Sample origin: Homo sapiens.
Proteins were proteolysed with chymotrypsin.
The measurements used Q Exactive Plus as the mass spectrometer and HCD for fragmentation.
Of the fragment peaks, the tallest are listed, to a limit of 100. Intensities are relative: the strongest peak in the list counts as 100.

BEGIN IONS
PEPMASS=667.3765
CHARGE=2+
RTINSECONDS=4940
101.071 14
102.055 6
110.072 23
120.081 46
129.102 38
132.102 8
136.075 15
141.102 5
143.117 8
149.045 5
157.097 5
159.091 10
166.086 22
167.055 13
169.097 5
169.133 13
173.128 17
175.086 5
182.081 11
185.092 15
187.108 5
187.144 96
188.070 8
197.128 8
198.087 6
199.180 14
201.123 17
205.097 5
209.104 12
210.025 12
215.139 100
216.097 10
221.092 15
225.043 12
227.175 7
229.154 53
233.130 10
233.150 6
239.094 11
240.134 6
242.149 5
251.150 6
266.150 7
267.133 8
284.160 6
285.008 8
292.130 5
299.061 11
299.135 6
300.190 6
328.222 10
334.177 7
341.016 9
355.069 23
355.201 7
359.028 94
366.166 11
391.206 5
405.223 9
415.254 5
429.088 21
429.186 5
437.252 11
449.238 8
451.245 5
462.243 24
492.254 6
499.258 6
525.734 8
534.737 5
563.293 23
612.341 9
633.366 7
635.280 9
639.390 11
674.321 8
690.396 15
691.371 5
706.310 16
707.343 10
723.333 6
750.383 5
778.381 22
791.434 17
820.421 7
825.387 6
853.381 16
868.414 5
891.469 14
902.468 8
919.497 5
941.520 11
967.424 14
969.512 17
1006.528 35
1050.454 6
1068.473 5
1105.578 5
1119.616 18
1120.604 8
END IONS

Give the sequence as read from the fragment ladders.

The uncharged mass of the precursor at m/z 667.3765 (2+) is 1332.738 Da.

Reading from the C-terminal end, the y series starts at water plus a proton (19.018):
y1 132.102: +113.084 = L/I
y2 229.154: +97.052 = P
y3 300.190: +71.036 = A
y4 437.252: +137.062 = H
y6 633.366: +196.114 = possibly P + V
y7 690.396: +57.030 = G
y8 791.434: +101.038 = T
y9 919.497: +128.063 = Q
y10 1006.528: +87.031 = S
y11 1119.616: +113.088 = L/I
Last y -> MH+ (whole peptide): 214.13 = possibly L/I + T

b ions, from the N-terminus, starting at a proton (1.007):
b2 215.139: +214.132 = possibly L/I + T
b3 328.222: +113.083 = L/I
b4 415.254: +87.032 = S

From these steps alone: [214.132]LSQTG[196.114]HAPL. Leu and Ile weigh the same, so both are written L.

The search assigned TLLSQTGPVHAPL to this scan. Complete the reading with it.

TL accounts for the 214.132 gap (calc. 214.132).
PV accounts for the 196.114 gap (calc. 196.121).
Peptide mass: 1332.740 Da (calculated).

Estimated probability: 99%
Ions assigned:
132.102  y1
229.154  y2
300.190  y3
437.252  y4
633.366  y6
690.396  y7
791.434  y8
919.497  y9
1006.528  y10
1119.616  y11
215.139  b2
328.222  b3
415.254  b4
902.468  y9-NH3
451.245  y9-H2O²⁺
197.128  b2-H2O
187.144  a2
391.206  internal GPVH
405.223  internal PVHA
101.071  immonium Q
110.072  immonium H